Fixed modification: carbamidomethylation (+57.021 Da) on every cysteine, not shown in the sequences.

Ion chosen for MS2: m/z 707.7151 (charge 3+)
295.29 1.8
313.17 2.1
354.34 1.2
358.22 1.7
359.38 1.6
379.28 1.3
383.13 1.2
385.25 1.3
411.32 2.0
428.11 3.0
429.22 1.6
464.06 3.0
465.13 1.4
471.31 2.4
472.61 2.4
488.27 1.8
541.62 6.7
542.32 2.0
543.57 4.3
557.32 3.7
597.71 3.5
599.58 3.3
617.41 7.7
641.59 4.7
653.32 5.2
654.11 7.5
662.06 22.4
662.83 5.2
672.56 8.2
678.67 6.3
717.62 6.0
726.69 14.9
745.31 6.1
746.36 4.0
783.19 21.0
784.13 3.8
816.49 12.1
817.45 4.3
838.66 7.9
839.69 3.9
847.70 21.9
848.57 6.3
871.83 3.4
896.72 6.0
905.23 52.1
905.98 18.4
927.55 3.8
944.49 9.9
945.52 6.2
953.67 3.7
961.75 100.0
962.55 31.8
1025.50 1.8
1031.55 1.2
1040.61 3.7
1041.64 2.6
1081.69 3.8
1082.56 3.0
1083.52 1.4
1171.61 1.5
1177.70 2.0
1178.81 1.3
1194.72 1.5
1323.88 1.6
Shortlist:
1. AKLDELEGALHQAKEELAR, 0.99
Modifications: none; Molecular formula: C91H153N27O31; Monoisotopic mass: 2120.1226 Da; Observed mass: 2120.123 Da
Labelled peaks:
961.75,y17²⁺
905.23,y16²⁺
662.06,y12²⁺
847.70,y15²⁺
783.19,y14²⁺
726.69,y13²⁺
816.49,y7
944.49,y8
617.41,y5
541.62,y9²⁺
945.52,y8 isotope
745.31,y6
1081.69,y9
557.32,b5
1040.61,b10
428.11,b4
1082.56,y9 isotope
1041.64,b10 isotope
471.31,y4-NH3
313.17,b3
411.32,b4-NH3
1194.72,y10

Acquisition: Digestion was done with trypsin. Spectra were acquired on LTQ Orbitrap Velos. Fragment tolerance: 0.5 m/z.